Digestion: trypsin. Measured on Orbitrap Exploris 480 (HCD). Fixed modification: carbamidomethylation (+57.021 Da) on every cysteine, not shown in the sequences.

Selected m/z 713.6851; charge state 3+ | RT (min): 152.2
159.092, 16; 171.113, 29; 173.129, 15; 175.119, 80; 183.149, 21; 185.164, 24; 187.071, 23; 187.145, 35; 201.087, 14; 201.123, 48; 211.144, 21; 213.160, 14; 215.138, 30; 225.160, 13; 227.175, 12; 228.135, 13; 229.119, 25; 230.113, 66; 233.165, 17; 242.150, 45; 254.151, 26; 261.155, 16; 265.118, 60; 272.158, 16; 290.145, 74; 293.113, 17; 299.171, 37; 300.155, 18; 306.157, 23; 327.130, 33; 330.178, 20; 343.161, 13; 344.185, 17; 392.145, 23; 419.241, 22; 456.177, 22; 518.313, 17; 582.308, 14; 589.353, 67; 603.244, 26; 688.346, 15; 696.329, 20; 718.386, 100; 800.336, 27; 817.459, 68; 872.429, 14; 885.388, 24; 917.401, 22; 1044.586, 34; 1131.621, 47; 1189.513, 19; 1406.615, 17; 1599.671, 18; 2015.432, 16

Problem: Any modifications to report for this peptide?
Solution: No, none to report.

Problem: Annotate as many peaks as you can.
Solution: y1 +R 175.119, y2 +M 306.157, y3 +L 419.241, y4 +V 518.313, y5 +A 589.353, y6 +E 718.386, y7 +V 817.459, y10 +GGL 1044.586, y11 +S 1131.621, b2 +YE 293.113, a2 265.118, internal GGL 228.135, internal VEA 300.155, internal PGGD 327.130, internal DEF 392.145, internal PGGDEF 603.244

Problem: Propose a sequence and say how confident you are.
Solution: YEPGGDEFLSGGLVEAVLMR (firm)

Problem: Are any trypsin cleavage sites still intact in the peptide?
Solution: No missed cleavages.

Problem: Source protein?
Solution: DUF2891 domain-containing protein (Rmet_3160, Q1LIJ4), residues 214 to 233.